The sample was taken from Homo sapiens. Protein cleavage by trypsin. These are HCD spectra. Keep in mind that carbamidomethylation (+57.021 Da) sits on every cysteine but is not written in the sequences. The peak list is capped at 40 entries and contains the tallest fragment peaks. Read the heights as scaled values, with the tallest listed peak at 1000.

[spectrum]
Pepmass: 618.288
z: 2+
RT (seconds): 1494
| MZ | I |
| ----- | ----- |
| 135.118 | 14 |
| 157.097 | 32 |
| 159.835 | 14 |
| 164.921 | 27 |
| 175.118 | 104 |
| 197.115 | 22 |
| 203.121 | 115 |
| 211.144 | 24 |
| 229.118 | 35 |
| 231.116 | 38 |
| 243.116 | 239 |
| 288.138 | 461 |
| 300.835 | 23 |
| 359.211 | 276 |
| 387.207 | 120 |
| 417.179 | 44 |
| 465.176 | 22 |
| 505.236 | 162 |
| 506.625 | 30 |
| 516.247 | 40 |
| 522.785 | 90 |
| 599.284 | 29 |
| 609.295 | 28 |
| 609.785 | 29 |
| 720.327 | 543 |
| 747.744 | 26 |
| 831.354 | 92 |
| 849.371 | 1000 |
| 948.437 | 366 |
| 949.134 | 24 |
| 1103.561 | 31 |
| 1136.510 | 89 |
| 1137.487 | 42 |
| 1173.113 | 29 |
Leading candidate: VGMVETNSQDR
Conf.: 99%
Modified residues: none; Theoretical neutral mass: 1234.5612 Da; Matched intensity: 83%; Bonds covered: 7 of 10; From protein: Peptidyl-prolyl cis-trans isomerase-like 1 (PPIL1, Q9Y3C6); Location: 142-152; Organism: Homo sapiens; Precursor neutral mass: 1234.561 Da; Residues the ladder does not order: T6-N7, S8-D10
Fragment matches: 157.097 = b2, 175.118 = y1, 203.121 = int(MV-28), 229.118 = int(VE), 231.116 = int(MV), 288.138 = b3, 359.211 = a4, 387.207 = b4, 417.179 = int(GMVE), 505.236 = y4, 516.247 = b5, 599.284 = b6-18, 720.327 = y6, 831.354 = y7-18, 849.371 = y7, 948.437 = y8, 1136.510 = y10